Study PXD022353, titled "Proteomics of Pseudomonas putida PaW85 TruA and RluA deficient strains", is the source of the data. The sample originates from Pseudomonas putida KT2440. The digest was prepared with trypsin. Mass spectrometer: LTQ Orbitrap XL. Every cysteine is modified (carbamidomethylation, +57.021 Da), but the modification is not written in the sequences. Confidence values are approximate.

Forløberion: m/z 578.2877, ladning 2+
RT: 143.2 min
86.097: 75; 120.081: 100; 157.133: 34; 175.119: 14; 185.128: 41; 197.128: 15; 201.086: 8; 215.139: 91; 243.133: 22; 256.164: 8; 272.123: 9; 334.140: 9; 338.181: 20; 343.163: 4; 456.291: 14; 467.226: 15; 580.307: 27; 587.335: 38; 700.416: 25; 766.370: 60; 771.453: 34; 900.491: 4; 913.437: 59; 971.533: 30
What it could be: {"EIFGEIEYR": "50%", "EIFGELEYR": "50%"}
Observed mass: 1154.561 Da
Fragment annotation, taking the likeliest candidate:
86.097: 75 = imm(L/I); 120.081: 100 = imm(F); 157.133: 34 = ?; 175.119: 14 = y(1); 185.128: 41 = ?; 197.128: 15 = ?; 201.086: 8 = ?; 215.139: 91 = a(2); 243.133: 22 = b(2); 256.164: 8 = ?; 272.123: 9 = ?; 334.140: 9 = FGE internal; 338.181: 20 = y(2); 343.163: 4 = ?; 456.291: 14 = ?; 467.226: 15 = y(3); 580.307: 27 = y(4); 587.335: 38 = ?; 700.416: 25 = ?; 766.370: 60 = y(6); 771.453: 34 = ?; 900.491: 4 = ?; 913.437: 59 = y(7); 971.533: 30 = ?
Likely co-fragmented peptide: IAAEALMAPIR/2 at m/z 578.33, with 185.128 [b(2)] | 256.164 [b(3)] | 456.291 [y(4)] | 587.335 [y(5)] | 700.416 [y(6)] | 771.453 [y(7)] | 900.491 [y(8)] | 971.533 [y(9)]